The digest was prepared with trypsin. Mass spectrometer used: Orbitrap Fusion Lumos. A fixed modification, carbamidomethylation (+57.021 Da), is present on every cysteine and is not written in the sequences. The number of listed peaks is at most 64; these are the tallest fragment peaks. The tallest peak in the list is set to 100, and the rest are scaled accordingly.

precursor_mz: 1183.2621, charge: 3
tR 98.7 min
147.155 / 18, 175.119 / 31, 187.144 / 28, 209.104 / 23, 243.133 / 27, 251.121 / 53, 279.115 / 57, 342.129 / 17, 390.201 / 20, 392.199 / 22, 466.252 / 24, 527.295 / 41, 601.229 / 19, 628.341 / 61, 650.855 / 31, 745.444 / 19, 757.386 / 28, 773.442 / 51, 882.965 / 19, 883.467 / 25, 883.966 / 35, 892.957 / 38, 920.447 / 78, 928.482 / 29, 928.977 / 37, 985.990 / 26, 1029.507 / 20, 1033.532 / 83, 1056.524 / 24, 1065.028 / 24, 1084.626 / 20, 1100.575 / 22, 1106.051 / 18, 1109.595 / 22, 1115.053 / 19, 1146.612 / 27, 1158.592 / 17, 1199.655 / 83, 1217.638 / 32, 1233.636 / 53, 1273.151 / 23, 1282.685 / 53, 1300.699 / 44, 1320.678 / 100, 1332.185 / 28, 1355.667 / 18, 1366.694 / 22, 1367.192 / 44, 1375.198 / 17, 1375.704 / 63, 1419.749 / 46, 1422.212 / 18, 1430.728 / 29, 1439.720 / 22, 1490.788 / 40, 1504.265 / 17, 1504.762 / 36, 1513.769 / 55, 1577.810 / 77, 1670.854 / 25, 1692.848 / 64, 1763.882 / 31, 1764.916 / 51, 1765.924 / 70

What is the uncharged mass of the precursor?
Evaluating 3 × (m/z − 1.00728) gives 3546.764 Da.

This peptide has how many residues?
A total of 33 residues.

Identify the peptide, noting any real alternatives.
{"HATRPPLPTLDTPSWNAN[Deamidated]SAVSSIIYETPAPSR": "98%"}

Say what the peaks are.
y1 at 175.119 | b2 at 209.104 | b4 at 466.252 | y5 at 527.295 | y6 at 628.341 | b12++ at 650.855 | a7 at 745.444 | y7 at 757.386 | b7 at 773.442 | b16++ at 892.957 | y8 at 920.447 | b17++ at 928.482 | b17++ isotope at 928.977 | b18++ at 985.990 | b19++ at 1029.507 | y9 at 1033.532 | b20++ at 1065.028 | b10 at 1084.626 | b21-NH3++ at 1106.051 | y10 at 1146.612 | b11 at 1199.655 | b12-H2O at 1282.685 | b12 at 1300.699 | y12 at 1320.678 | y13 at 1419.749 | y14 at 1490.788 | y15 at 1577.810 | b15 at 1670.854 | y16 at 1692.848 | y17 at 1763.882

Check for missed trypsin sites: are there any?
Missed sites: 0.

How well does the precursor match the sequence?
From the calculated m/z, 1183.2654, an error of -2.8 ppm follows.

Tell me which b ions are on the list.
b2, b4, b7, b10, b11, b12, b15, b16, b17, b18, b19 and b20.